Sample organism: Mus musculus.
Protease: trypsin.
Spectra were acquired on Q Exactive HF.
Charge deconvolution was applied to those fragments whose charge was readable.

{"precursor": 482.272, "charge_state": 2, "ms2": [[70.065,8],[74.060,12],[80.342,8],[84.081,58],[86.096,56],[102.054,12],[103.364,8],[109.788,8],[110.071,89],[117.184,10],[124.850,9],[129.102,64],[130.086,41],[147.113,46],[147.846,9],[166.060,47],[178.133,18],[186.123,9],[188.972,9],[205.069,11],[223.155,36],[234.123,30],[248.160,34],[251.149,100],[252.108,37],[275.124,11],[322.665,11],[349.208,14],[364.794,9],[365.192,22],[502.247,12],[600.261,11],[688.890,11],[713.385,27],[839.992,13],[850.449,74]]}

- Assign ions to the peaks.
  147.113 is y1 +K, 248.160 is y2 +T, 349.208 is y3 +T, 713.385 is y6 +NHL, 850.449 is y7 +H, 251.149 is b2 +LH, 365.192 is b3 +N, 502.247 is b4 +H, 129.102 is y1-H2O, 130.086 is y1-NH3, 223.155 is a2, 252.108 is int(HN), 74.060 is imm. T, 84.081 is imm. K-NH3, 86.096 is imm. L/I, 110.071 is imm. H

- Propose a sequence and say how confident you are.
  LHNHLTTK
ID confidence: almost certain

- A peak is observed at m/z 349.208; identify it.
  m/z 349.208 is identified as y3, representing the last 3 residues (TTK), charge 1+.

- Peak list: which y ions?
  y1, y2, y3, y6 and y7.